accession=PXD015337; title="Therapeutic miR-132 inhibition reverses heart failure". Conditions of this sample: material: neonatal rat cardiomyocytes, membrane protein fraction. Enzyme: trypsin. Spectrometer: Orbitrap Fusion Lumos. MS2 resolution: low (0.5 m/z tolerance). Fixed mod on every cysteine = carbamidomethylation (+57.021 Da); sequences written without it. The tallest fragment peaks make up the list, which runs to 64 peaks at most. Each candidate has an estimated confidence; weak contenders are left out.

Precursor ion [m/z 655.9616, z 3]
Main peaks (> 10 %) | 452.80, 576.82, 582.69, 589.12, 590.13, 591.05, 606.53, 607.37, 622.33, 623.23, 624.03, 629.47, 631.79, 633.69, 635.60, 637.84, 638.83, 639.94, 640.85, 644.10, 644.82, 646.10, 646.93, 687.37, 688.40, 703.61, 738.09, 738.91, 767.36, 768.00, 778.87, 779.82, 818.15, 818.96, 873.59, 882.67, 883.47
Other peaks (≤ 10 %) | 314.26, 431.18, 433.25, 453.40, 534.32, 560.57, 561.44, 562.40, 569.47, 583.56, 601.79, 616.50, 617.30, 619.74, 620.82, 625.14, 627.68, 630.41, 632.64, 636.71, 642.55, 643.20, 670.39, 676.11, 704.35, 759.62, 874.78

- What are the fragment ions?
  882.67  y15++
818.15  y14++
589.12  y10++
646.10  y11++
703.61  y12++
767.36  y13++
452.80  y7++
433.25  b4
431.18  y11+++
676.11  b6
314.26  b3-H2O
670.39  y5

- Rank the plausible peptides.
  TTETQDLGSEPHPTHCR
Estimated confidence: 99%

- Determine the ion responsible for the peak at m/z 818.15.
  For m/z 818.15, the assignment is y14++: the last 14 residues (TQDLGSEPHPTHCR), charge 2+.

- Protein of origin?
  Sphingomyelin phosphodiesterase 2 (Smpd2, Q9ET64), residues 396 to 412.

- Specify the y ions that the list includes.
  y5, y7, y10, y11, y12, y13, y14 and y15.